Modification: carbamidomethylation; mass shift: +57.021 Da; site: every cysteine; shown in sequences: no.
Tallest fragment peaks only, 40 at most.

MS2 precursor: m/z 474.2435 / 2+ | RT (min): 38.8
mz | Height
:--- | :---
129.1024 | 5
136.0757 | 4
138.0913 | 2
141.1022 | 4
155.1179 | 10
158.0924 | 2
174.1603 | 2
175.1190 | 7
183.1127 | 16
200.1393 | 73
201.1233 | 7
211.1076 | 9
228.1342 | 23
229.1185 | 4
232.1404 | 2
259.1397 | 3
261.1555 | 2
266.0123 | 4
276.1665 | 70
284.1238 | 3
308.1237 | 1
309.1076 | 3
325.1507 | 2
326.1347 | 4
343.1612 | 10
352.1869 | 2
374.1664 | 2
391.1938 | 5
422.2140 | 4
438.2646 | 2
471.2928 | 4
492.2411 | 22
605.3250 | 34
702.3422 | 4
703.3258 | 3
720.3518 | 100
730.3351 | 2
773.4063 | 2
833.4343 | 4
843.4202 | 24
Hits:
1. NLDITDTR: 99%
Modifications: none | Calculated mass: 946.4720 Da | Precursor mass error: +0.5 ppm | Bond coverage: 7 of 7
What each peak is: 175.1190 = y1, 276.1665 = y2, 391.1938 = y3, 492.2411 = y4, 605.3250 = y5, 720.3518 = y6, 833.4343 = y7, 228.1342 = b2, 343.1612 = b3, 158.0924 = y1-NH3, 259.1397 = y2-NH3, 374.1664 = y3-NH3, 702.3422 = y6-H2O, 703.3258 = y6-NH3, 211.1076 = b2-NH3, 325.1507 = b3-H2O, 326.1347 = b3-NH3, 200.1393 = a2, 201.1233 = int LD-CO, 229.1185 = int LD

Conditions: Digest: trypsin. The peptides were measured on Q Exactive HF.